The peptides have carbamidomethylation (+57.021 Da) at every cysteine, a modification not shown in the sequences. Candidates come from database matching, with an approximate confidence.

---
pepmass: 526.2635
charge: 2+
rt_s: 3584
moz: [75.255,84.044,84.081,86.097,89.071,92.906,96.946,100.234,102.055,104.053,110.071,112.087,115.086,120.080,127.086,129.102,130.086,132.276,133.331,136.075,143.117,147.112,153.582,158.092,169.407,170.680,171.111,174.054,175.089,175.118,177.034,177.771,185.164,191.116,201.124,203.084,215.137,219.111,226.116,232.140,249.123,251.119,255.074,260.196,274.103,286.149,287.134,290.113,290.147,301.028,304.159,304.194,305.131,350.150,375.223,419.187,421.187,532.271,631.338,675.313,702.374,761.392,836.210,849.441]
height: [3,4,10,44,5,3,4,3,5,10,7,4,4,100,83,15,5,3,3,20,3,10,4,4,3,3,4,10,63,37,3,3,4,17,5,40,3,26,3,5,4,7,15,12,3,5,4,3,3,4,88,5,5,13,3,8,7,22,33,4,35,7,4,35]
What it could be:
1) AMFAVLDER (confidence 99%)
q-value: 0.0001 | Precursor neutral mass: 1050.512 Da
Fragment assignments: immonium E-18 (84.044), immonium L/I (86.097), immonium E (102.055), immonium M (104.053), immonium R-17 (112.087), immonium F (120.080), internal AV-28 (143.117), y1-17 (158.092), internal AV (171.111), a2 (175.089), y1 (175.118), internal FA-28 (191.116), b2 (203.084), internal FA (219.111), y2-18 (286.149), y2-17 (287.134), y2 (304.159), b3 (350.150), y3 (419.187), b4 (421.187), y4 (532.271), y5 (631.338), y6 (702.374), y7 (849.441)

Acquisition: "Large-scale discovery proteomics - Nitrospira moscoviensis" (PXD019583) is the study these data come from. Taxonomy: Nitrospira moscoviensis. Recorded for this sample: run type: fraction series; strain: M-1; genome: NZ_CP011801.1; material: cells; medium: NOB mineral salts medium with nitrite; setting: membrane bioreactor, steady state; extract: soluble protein fraction, high pH reversed-phase fractionated; fraction: high pH fraction 4. The digest was prepared with trypsin. Acquisition was done on Q Exactive.